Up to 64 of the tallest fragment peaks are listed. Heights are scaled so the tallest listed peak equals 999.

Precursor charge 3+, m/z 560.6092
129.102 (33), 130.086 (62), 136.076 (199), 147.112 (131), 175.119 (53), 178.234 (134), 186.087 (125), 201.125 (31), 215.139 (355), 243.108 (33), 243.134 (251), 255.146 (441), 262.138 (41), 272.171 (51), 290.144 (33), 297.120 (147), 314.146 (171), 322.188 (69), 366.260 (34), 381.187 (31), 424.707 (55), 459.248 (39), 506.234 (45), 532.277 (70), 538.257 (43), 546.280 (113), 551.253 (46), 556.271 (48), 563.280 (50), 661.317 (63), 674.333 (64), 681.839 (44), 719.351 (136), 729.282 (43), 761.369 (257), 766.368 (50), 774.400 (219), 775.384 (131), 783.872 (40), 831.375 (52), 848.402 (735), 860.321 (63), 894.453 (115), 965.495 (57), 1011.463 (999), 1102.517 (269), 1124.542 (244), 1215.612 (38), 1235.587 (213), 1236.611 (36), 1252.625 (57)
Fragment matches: 175.119: y1; 322.188: y2; 459.248: y3; 546.280: y4; 674.333: y5; 761.369: y6; 381.187: y6²⁺; 848.402: y7; 424.707: y7²⁺; 1011.463: y8; 506.234: y8²⁺; 1124.542: y9; 1252.625: y10; 719.351: y12²⁺; 783.872: y13²⁺; 243.134: b2; 556.271: b5; 831.375: y7-NH3; 1235.587: y10-NH3; 681.839: y11-H2O²⁺; 538.257: b5-H2O; 215.139: a2; 186.087: int GQ; 314.146: int GQQ; 136.076: imm(Y)
Hits: {"IEGQQLYSSQSHFR": "99%"}
Modified residues: none; Formula: C73H110N22O24; Calculated monoisotopic mass: 1678.8063 Da; Precursor mass error: -0.3 ppm; Cleavages seen: 12 of 13; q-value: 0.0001; Taxon: Trichoplusia ni; Measured neutral mass: 1678.806 Da; Residues whose order the peaks leave open: G3-Q4

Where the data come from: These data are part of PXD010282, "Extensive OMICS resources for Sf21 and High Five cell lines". Organisms in this study: Spodoptera frugiperda and Trichoplusia ni. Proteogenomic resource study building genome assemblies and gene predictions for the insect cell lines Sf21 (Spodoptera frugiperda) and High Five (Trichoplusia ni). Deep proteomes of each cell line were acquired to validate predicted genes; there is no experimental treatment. The sample: strain: High Five; material: cells; extract: tryptic peptides, high pH reversed-phase prefractionated; method: MaxQuant Andromeda peak list, HCD FTMS. Digested with trypsin. Peaks come from MaxQuant's processed lists, in which most multiply charged fragments are given as 1+.